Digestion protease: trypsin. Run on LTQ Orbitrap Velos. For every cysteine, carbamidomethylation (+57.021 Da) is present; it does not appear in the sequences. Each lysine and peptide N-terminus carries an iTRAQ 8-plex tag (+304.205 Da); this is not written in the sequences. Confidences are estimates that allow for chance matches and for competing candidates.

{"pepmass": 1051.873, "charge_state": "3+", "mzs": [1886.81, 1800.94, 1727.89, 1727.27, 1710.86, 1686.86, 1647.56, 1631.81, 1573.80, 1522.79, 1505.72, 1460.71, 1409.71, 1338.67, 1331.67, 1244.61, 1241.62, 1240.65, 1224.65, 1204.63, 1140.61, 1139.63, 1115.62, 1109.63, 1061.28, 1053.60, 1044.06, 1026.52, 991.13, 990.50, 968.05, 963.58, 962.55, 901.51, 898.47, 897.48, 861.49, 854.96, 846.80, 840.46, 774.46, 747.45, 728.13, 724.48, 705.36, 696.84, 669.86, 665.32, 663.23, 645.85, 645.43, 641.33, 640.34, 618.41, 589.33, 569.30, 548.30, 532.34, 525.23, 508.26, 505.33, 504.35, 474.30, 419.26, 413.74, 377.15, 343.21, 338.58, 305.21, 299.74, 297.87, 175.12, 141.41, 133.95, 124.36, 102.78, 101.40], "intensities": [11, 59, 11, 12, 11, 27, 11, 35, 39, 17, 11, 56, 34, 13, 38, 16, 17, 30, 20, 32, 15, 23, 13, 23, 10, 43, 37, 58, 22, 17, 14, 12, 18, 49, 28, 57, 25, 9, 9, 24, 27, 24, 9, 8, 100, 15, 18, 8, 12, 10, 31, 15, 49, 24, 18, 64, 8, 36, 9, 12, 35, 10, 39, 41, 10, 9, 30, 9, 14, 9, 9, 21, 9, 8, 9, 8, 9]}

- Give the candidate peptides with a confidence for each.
  TVIENTFDNAIEDFTIEGSIAPEPAR (confident, 99%)

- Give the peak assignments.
  y1 (175.12), cleaved tag (305.21), y3 (343.21), int(FDN) (377.15), b2 (505.33), y5 (569.30), b3 (618.41), y6 (640.34), b4 (747.45), y8 (840.46), b5 (861.49), y9 (897.48), b6 (962.55), y10 (1026.52), b7 (1109.63), b8 (1224.65), y12 (1240.65), b9 (1338.67), b10 (1409.71), b11 (1522.79), y15 (1631.81)